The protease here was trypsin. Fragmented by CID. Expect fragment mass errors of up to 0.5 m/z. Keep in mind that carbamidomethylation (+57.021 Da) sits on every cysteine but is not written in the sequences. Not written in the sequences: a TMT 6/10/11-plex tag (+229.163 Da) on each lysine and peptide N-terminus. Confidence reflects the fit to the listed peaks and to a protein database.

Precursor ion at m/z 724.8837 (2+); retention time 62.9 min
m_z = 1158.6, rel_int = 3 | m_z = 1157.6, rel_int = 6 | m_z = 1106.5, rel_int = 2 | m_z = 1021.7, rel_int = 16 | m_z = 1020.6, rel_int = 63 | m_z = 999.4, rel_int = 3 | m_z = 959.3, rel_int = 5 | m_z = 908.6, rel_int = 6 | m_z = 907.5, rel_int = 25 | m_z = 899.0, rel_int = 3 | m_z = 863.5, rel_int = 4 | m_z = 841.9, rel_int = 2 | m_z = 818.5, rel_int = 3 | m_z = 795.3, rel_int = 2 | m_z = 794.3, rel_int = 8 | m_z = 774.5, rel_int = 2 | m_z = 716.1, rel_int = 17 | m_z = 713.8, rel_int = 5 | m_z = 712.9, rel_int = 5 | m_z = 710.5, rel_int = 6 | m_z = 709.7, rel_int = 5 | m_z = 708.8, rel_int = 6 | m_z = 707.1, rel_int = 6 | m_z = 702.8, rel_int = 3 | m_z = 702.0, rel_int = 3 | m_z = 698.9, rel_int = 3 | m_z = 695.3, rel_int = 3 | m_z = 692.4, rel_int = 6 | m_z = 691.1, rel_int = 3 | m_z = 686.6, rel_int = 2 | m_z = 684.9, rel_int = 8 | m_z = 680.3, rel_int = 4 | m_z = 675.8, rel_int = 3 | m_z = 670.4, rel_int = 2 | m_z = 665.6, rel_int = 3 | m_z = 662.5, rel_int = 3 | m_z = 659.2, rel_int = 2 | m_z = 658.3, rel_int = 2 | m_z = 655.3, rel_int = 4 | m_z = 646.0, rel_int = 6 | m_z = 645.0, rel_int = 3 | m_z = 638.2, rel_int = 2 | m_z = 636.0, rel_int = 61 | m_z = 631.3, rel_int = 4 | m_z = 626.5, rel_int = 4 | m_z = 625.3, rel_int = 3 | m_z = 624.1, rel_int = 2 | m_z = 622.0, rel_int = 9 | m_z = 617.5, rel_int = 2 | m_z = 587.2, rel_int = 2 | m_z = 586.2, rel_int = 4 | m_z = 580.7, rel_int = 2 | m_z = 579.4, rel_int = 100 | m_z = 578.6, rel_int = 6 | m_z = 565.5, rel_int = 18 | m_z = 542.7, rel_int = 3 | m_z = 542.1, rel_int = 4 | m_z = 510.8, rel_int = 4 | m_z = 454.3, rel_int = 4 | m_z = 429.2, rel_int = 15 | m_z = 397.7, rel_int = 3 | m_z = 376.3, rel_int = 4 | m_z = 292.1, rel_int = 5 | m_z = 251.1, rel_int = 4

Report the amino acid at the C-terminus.
Cysteine (C)

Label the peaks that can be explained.
579.4,b7++
1020.6,b6+
636.0,b8++
907.5,b5+
716.1,precursor-H2O++
1021.7,b6+ M+1
429.2,y3+
1157.6,b7+
908.6,b5+ M+1
292.1,y2+
631.3,b3+
655.3,y5+
818.5,y6+
1158.6,b7+ M+1
1106.5,y8+

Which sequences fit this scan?
1. ICQYLLHLC	secure